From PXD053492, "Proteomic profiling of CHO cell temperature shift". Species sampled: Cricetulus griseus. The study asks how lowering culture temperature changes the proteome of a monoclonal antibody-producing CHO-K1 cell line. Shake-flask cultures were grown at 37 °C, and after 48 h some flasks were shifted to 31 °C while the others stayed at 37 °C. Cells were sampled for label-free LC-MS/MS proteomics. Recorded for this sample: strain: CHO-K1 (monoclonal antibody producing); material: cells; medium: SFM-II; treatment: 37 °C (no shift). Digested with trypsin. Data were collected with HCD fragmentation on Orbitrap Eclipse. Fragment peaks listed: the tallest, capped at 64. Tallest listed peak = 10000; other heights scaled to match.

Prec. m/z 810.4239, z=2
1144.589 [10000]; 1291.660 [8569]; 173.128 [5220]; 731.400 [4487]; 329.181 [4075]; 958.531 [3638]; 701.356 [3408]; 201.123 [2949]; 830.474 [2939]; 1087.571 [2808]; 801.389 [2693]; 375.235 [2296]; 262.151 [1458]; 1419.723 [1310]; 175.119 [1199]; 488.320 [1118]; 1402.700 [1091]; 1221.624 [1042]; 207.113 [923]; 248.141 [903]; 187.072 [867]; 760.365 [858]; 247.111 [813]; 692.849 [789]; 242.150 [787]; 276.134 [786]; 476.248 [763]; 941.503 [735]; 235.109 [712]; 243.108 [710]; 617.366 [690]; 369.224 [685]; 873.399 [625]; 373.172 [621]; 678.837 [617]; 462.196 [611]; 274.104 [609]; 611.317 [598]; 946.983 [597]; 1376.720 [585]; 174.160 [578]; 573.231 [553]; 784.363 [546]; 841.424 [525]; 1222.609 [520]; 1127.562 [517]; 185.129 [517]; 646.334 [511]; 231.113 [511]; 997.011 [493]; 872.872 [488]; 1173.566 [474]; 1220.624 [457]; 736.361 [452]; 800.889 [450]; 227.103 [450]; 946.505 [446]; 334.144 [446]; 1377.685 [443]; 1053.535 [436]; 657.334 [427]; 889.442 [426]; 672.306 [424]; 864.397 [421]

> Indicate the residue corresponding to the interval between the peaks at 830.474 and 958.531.
Gap 128.057: glutamine (Q), residue mass 128.059.

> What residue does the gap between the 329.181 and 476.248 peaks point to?
A difference of 147.067 is observed; it matches phenylalanine (F), residue mass 147.068.

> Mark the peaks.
{"175.119": "y(1) +R", "262.151": "y(2) +S", "375.235": "y(3) +L", "488.320": "y(4) +I", "617.366": "y(5) +E", "731.400": "y(6) +N", "830.474": "y(7) +V", "958.531": "y(8) +Q", "1087.571": "y(9) +E", "1144.589": "y(10) +G", "1291.660": "y(11) +F", "646.334": "y(11)^2+", "1419.723": "y(12) +Q", "201.123": "b(2) +SL", "329.181": "b(3) +Q", "476.248": "b(4) +F", "889.442": "b(8)", "941.503": "y(8)-17", "1127.562": "y(10)-17", "1402.700": "y(12)-17", "701.356": "y(12)-18^2+", "173.128": "a(2)", "187.072": "internal-GE", "242.150": "internal-LQ", "248.141": "internal-QF-28", "276.134": "internal-QF", "462.196": "internal-QFGE"}

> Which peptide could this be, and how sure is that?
{"SLQFGEQVNEILSR": "99%"}

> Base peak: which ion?
The peak at m/z 1144.589 comes from y(10), that is, the last 10 residues (GEQVNEILSR), charge 1+.

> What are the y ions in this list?
y1, y2, y3, y4, y5, y6, y7, y8, y9, y10, y11 and y12.

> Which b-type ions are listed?
b2, b3, b4 and b8.